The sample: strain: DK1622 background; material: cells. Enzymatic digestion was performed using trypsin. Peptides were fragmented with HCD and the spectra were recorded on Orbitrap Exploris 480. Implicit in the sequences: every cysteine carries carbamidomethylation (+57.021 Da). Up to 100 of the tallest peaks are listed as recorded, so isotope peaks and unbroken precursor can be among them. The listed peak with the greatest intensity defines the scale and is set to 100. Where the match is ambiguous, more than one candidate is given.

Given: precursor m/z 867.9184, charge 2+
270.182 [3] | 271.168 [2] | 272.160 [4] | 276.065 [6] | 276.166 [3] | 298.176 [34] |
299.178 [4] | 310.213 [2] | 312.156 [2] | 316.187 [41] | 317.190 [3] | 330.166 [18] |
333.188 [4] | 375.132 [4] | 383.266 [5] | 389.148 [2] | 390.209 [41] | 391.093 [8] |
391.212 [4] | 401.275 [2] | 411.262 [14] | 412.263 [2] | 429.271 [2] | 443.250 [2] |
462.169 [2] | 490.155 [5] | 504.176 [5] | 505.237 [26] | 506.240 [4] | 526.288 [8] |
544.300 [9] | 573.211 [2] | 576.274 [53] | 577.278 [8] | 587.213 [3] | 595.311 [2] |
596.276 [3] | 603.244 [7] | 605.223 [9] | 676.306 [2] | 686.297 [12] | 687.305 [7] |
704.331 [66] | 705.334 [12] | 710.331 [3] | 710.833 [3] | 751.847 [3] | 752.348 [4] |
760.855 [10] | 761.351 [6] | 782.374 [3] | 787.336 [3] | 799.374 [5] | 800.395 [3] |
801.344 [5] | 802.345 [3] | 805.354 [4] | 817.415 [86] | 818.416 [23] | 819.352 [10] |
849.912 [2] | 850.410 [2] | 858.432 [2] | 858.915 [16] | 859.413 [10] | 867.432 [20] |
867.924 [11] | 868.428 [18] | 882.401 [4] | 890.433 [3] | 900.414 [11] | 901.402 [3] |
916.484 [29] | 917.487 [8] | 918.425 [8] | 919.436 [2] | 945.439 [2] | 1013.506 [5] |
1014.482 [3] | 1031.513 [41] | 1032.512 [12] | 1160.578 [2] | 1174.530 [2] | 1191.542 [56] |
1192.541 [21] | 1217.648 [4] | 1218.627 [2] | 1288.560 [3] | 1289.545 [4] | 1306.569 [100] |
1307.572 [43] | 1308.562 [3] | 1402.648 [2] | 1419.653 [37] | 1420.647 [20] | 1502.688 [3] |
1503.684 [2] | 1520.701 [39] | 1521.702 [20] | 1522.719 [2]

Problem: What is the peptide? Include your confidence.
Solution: TLTLDCDVLQADGGTR
ID confidence: highly likely, 95%

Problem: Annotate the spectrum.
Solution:
276.065,DC internal
276.166,y(2)
298.176,b(3)-H2O
299.178,b(3)-H2O isotope
312.156,TLD-H2O internal
316.187,b(3)
317.190,b(3) isotope
330.166,TLD internal
333.188,y(3)
375.132,CDV internal
389.148,LDC internal
390.209,y(4)
391.093,DCD internal
391.212,y(4) isotope
401.275,a(4)
411.262,b(4)-H2O
412.263,b(4)-H2O isotope
429.271,b(4)
443.250,LTLD internal
504.176,LDCD internal
505.237,y(5)
506.240,y(5) isotope
526.288,b(5)-H2O
544.300,b(5)
576.274,y(6)
577.278,y(6) isotope
596.276,y(11) 2+
704.331,b(6)
705.334,b(6) isotope
710.331,y(13) 2+
710.833,y(13) 2+ isotope
751.847,y(14)-H2O 2+
752.348,y(14)-NH3 2+
760.855,y(14) 2+
761.351,y(14) 2+ isotope
800.395,y(8)-NH3
801.344,b(7)-H2O
802.345,b(7)-H2O isotope
817.415,y(8)
818.416,y(8) isotope
819.352,b(7)
858.915,p-H2O 2+
859.413,p-H2O 2+ isotope
867.924,p 2+
868.428,p 2+ isotope
890.433,a(8)
900.414,b(8)-H2O
916.484,y(9)
917.487,y(9) isotope
918.425,b(8)
1013.506,b(9)-H2O
1014.482,y(10)-NH3
1031.513,b(9)
1032.512,b(9) isotope
1191.542,y(11)
1192.541,y(11) isotope
1288.560,y(12)-H2O
1289.545,y(12)-NH3
1306.569,y(12)
1307.572,y(12) isotope
1402.648,b(13)
1419.653,y(13)
1420.647,y(13) isotope
1502.688,y(14)-H2O
1503.684,y(14)-H2O isotope
1520.701,y(14)
1521.702,y(14) isotope